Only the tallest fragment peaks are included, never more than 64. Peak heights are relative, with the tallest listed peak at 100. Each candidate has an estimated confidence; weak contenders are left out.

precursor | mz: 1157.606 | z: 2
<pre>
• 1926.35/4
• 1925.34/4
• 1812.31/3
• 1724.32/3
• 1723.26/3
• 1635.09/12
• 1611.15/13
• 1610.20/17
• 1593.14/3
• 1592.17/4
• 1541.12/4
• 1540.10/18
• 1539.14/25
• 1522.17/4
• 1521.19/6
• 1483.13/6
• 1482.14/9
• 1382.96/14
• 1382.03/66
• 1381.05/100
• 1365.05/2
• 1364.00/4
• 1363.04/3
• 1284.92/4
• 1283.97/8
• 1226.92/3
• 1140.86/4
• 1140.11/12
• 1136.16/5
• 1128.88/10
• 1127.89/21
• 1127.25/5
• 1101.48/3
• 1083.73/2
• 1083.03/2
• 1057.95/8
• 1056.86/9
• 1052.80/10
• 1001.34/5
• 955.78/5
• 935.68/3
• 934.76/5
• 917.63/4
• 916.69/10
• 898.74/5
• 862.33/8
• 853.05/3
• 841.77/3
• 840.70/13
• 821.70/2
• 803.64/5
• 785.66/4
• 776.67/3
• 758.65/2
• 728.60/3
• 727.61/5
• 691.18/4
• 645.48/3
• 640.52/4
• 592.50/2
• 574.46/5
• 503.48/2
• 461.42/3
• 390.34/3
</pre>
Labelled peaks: 390.34 = y3 +NTR | 503.48 = y4 +I | 640.52 = y5 +H | 727.61 = y6 +S | 840.70 = y7 +L | 955.78 = y8 +D | 1056.86 = y9 +T | 1127.89 = y10 +A | 1226.92 = y11 +V | 1283.97 = y12 +G | 1381.05 = y13 +P | 691.18 = y13^2 | 1482.14 = y14 +T | 1539.14 = y15 +G | 1610.20 = y16 +A | 1723.26 = y17 +I | 862.33 = y17^2 | 1001.34 = y19^2 +YD | 1101.48 = y21^2 +SL | 592.50 = b5 | 776.67 = b7 +IA | 934.76 = b9 +GT | 1812.31 = b18 | 1925.34 = b19 +I | 1363.04 = y13-H2O | 1364.00 = y13-NH3 | 1521.19 = y15-H2O | 1592.17 = y16-H2O | 574.46 = b5-H2O | 758.65 = b7-H2O | 916.69 = b9-H2O | 728.60 = y6 isotope | 841.77 = y7 isotope | 917.63 = b9-H2O isotope | 935.68 = b9 isotope | 1128.88 = y10 isotope | 1284.92 = y12 isotope | 1365.05 = y13-NH3 isotope | 1382.03 = y13 isotope | 1483.13 = y14 isotope | 1540.10 = y15 isotope | 1611.15 = y16 isotope | 1724.32 = y17 isotope | 1926.35 = b19 isotope
Interpretation: LSLYDIAGTPGVATDLSHINTR (secure)
Mods: none
Chemical formula: C101H164N28O34
Monoisotopic mass: 2313.1965 Da
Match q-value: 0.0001
Precursor neutral mass: 2313.197 Da
Order not fixed by the main ion series: S2-L3, Y4-D5, N20-R22

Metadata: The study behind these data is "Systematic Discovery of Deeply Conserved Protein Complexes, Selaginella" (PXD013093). The sample material stems from Selaginella moellendorffii. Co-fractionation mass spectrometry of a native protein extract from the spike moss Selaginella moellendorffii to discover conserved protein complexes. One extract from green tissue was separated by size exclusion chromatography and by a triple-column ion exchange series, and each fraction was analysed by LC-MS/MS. Sample details: run type: fraction series; material: green tissue; extract: native protein extract, size exclusion chromatography; fraction: SEC fraction 26. enzyme=trypsin. MS instrument: Orbitrap Fusion Lumos. Fragment m/z values are accurate only to about 0.5.